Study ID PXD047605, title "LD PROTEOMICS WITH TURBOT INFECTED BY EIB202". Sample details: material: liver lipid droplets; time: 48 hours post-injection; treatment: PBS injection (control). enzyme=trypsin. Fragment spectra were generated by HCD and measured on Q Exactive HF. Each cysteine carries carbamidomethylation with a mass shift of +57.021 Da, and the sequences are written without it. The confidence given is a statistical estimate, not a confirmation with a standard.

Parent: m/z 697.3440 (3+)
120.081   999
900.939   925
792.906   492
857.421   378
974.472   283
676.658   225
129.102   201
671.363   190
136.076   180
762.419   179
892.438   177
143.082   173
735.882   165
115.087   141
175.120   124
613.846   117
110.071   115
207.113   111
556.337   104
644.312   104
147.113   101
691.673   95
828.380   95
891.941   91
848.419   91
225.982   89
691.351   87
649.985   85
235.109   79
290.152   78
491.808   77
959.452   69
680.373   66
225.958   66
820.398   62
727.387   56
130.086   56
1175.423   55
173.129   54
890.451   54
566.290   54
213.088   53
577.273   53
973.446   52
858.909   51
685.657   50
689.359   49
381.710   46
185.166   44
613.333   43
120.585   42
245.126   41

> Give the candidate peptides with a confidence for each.
AAFSENEDDESRPAVALIR, probability 0.99

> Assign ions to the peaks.
y1 +R (175.12), y9^2 (491.81), y10^2 +E (556.34), y11^2 +D (613.85), y12^2 +D (671.36), y13^2 +E (735.88), y14^2 +N (792.91), y15^2 +E (857.42), y16^2 +S (900.94), y17^2 +F (974.47), y17^3 (649.99), b2 +AA (143.08), b3 +F (290.15), y15-18^2 (848.42), y16-18^2 (891.94), y16-17^2 (892.44), a2 (115.09), prec-18^3 (691.35), prec-17^3 (691.67), internal-FS-28 (207.11), internal-FS (235.11), F immonium (120.08)